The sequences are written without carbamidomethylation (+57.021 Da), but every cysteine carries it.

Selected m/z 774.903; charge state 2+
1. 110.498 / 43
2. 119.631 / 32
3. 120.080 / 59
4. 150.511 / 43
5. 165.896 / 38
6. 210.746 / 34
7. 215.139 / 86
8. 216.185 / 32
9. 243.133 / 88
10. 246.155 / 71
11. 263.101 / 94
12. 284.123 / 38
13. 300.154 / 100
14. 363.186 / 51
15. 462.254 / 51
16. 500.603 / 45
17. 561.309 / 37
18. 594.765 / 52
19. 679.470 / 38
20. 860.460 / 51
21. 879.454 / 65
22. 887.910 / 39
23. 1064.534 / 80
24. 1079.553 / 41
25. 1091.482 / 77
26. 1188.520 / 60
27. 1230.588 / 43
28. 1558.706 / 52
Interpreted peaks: 363.186 (y3 +SEK), 462.254 (y4 +V), 879.454 (y8), 1064.534 (y10 +GQ), 243.133 (b2 +IE), 215.139 (a2), 300.154 (int. ELG), 120.080 (immonium F)
Peptide: IEELGQGFNVVSEK (good)
Modified residues: none
Calculated mass: 1547.7831 Da
Bonds covered: 5 of 13
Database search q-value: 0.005
Protein match: Complement component C7 (c7a, A0A671V8N2)
Taxon: Sparus aurata
Order taken from the database: I1-E2, E3-L4, G5-Q6, G7-V10, S12-K14

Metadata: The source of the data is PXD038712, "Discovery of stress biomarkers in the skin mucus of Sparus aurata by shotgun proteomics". Sample organism: Sparus aurata. enzyme=trypsin. Instrument used: Q Exactive.